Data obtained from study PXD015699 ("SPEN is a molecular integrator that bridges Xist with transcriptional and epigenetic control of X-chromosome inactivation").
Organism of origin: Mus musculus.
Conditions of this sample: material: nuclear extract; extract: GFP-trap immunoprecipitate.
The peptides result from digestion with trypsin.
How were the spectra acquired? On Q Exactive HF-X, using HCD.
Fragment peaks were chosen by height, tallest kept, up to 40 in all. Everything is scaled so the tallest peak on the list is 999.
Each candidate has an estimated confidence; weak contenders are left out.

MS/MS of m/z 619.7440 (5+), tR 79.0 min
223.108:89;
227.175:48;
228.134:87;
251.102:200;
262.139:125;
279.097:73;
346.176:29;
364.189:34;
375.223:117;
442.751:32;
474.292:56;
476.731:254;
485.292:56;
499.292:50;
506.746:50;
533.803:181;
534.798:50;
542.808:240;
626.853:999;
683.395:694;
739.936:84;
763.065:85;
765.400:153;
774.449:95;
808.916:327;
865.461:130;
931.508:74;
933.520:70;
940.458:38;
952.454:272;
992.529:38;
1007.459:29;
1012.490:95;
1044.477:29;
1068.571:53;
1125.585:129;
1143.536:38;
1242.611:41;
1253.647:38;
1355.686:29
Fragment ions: 223.108 -> int. SY-CO | 227.175 -> int. LL | 251.102 -> int. SY | 262.139 -> y2 | 346.176 -> int. LSY-H2O | 364.189 -> int. LSY | 375.223 -> y3 | 442.751 -> b7²⁺ | 474.292 -> y4 | 499.292 -> b8²⁺ | 533.803 -> b9-H2O²⁺ | 542.808 -> b9²⁺ | 626.853 -> b11²⁺ | 683.395 -> b12²⁺ | 739.936 -> b13²⁺ | 765.400 -> y13²⁺ | 774.449 -> b14-H2O²⁺ | 808.916 -> y14²⁺ | 865.461 -> y15²⁺ | 931.508 -> y8 | 1068.571 -> y9 | 1125.585 -> y10 | 1253.647 -> y11
Candidate: RRELLESISPALLSYLQGHTQEVVLDK (confidence 99%)
Mods: none; Precursor mass error: +0.4 ppm; Backbone bonds with an ion: 14 of 26; Protein's organism: Mus musculus; Precursor neutral mass: 3093.684 Da; Residues whose order the peaks leave open: R1-S7, P10-A11, Y15-L16, T20-V23, D26-K27